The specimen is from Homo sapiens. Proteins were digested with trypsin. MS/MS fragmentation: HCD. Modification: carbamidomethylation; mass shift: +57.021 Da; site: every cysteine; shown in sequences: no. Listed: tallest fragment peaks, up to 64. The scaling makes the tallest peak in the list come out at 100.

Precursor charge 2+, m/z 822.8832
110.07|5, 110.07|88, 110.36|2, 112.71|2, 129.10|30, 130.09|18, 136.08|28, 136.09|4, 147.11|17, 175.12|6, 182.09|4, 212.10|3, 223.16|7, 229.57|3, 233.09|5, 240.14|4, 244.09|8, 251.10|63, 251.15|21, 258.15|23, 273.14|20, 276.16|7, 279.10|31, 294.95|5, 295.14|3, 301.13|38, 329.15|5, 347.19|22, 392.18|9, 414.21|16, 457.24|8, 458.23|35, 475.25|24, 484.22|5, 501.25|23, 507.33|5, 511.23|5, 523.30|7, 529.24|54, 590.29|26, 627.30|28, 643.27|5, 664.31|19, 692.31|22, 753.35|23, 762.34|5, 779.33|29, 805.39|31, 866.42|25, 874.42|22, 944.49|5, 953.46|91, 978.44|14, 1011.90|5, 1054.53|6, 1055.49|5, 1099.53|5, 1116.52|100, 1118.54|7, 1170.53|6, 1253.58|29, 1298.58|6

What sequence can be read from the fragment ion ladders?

A neutral mass of 1643.752 Da follows from the precursor at m/z 822.8832 with charge 2+.

y series, read from the C-terminus, beginning at water plus a proton (19.018):
y1 147.11: +128.09 = K
y2 276.16: +129.05 = E
y3 347.19: +71.03 = A
y4 475.25: +128.06 = Q
y5 590.29: +115.04 = D
y6 753.35: +163.06 = Y
y7 866.42: +113.07 = L/I
y8 953.46: +87.04 = S
y9 1116.52: +163.06 = Y
y10 1253.58: +137.06 = H
Step from the final y ion to the whole peptide (MH+): 391.18 = a gap, left open

b ions read from the N-terminal end; the starting point is a proton (1.007):
b2 279.10: +278.09 = perhaps D + Y, or F + M, or M + M(+15.99) (order unknown)
b3 392.18: +113.08 = L/I
b4 529.24: +137.06 = H
b5 692.31: +163.07 = Y
b6 779.33: +87.02 = S
b8 1055.49: +276.16 = perhaps L/I + Y (order unknown)
b9 1170.53: +115.04 = D
b10 1298.58: +128.05 = Q
Subtract the last b ion from the whole peptide (MH+, less water): 328.17 = a gap, left open

What the steps support is [278.09 Da]LHYSLYDQAEK; they leave the rest open. I and L are not distinguished.

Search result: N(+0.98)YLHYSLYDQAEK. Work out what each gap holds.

- N(+0.98)Y: calculated 278.090, observed 278.09
Whole peptide: calculated 1643.747 Da, measured 1643.752.

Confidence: 0.99
Fragment matches: immonium H at 110.07; y1-H2O at 129.10; y1-NH3 at 130.09; immonium Y at 136.08; y1 at 147.11; int(LH-CO) at 223.16; int(DQ) at 244.09; a2 at 251.10; int(LH) at 251.15; y2-H2O at 258.15; int(HY-CO) at 273.14; y2 at 276.16; b2 at 279.10; int(HY) at 301.13; int(QAE) at 329.15; y3 at 347.19; b3 at 392.18; int(YLH) at 414.21; y4-H2O at 457.24; y4-NH3 at 458.23; y4 at 475.25; a4 at 501.25; b4-H2O at 511.23; b4 at 529.24; y5 at 590.29; y10^2 at 627.30; a5 at 664.31; b5 at 692.31; y6 at 753.35; b6 at 779.33; y7 at 866.42; b7-H2O at 874.42; y8 at 953.46; b8 at 1055.49; y9 at 1116.52; b9 at 1170.53; y10 at 1253.58; b10 at 1298.58